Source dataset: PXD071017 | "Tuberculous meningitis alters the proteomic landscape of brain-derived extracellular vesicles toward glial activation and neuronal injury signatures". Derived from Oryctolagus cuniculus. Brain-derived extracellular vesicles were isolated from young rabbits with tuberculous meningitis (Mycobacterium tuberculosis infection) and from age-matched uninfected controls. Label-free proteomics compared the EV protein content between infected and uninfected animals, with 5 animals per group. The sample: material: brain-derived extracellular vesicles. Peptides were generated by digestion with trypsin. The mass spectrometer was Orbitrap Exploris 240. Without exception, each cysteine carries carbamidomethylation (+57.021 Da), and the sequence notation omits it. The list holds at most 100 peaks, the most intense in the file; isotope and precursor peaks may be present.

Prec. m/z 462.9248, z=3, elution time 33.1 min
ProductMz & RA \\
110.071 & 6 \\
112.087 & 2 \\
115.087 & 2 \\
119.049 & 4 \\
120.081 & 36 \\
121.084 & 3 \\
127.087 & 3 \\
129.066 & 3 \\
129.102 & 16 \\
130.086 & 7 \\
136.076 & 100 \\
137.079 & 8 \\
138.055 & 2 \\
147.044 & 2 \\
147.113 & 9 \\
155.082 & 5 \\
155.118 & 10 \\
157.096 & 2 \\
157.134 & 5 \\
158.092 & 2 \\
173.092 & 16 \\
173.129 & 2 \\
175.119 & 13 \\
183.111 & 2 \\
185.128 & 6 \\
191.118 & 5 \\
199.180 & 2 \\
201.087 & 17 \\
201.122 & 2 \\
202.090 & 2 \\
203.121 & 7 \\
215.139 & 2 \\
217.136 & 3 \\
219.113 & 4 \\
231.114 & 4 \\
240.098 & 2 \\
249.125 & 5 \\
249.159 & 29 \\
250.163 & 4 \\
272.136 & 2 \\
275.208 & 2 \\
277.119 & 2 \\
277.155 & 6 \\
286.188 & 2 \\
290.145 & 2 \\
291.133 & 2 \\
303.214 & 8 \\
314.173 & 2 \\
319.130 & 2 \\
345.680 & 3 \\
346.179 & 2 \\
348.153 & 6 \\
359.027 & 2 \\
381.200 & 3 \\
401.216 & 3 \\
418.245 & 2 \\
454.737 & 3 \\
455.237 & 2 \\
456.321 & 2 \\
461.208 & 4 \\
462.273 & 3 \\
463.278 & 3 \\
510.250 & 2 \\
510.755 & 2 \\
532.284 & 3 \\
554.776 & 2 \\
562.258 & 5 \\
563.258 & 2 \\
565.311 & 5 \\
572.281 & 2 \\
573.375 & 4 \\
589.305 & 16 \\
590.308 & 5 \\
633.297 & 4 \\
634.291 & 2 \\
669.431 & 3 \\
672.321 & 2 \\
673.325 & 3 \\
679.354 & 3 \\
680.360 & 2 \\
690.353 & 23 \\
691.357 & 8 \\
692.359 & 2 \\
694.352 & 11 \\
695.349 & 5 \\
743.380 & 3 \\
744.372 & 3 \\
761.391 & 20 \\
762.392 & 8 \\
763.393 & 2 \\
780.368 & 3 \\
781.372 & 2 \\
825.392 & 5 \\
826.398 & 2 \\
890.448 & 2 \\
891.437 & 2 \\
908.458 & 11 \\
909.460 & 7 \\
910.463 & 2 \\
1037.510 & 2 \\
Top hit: QQIESEVANLKK
P(correct): 90%
Mods: none
Molecular formula: C59H103N17O21
Calculated monoisotopic mass: 1385.7514 Da
Explained intensity: 6%
Protein match: COP9 signalosome subunit 7A (COPS7A, A0A5F9D163)
Location: 276-287
Identified fragments: 129.102 is y1-H2O, 130.086 is y1-NH3, 147.113 is y1, 240.098 is b2-NH3, 275.208 is y2, 573.375 is y5
Apparently also in the isolation window: YLAEFATGNDRK/3 at m/z 462.23, with 277.155 is b2, 303.214 is y2, 532.284 is y4, 589.305 is y5, 690.353 is y6, 761.391 is y7, 908.458 is y8